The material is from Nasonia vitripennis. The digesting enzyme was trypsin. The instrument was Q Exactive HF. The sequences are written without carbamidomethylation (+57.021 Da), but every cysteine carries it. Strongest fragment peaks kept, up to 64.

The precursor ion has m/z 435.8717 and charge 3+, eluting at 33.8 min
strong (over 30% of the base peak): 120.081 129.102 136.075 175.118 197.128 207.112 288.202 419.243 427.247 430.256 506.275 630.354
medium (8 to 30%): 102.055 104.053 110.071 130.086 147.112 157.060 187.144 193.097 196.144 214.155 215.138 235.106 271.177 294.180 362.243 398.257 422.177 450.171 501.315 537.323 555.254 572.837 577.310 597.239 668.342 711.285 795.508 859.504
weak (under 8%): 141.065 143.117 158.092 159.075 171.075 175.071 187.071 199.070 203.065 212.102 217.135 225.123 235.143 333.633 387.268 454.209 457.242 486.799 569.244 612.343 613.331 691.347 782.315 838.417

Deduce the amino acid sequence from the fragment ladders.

The precursor's neutral mass is 1304.593 Da, given m/z 435.8717 and charge 3+.

y series (read from the C-terminus; start 19.018, water plus a proton):
y1 175.118: +156.100 = R
y2 288.202: +113.084 = L/I
y3 419.243: +131.041 = M
y4 506.275: +87.032 = S
y5 577.310: +71.035 = A
y6 691.347: +114.037 = N
y7 838.417: +147.070 = F
From the last y ion to the intact peptide (MH+): 467.18 = an unresolved gap

These singly charged ions give only part of the sequence: <467.18>FNASMLR. Leu and Ile weigh the same, so both are written L.

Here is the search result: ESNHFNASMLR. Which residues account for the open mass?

ESNH accounts for the 467.18 gap (calc. 467.176).
Its calculated mass is 1304.593 Da, and the precursor gives 1304.593.

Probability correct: 0.99
Fragment annotation: 102.055 is a1 | 104.053 is Imm-M | 110.071 is Imm-H | 120.081 is Imm-F | 158.092 is y1-NH3 | 175.118 is y1 | 199.070 is b2-H2O | 271.177 is y2-NH3 | 288.202 is y2 | 419.243 is y3 | 450.171 is b4-H2O | 506.275 is y4 | 577.310 is y5 | 597.239 is b5-H2O | 691.347 is y6 | 711.285 is b6-H2O | 782.315 is b7-H2O | 838.417 is y7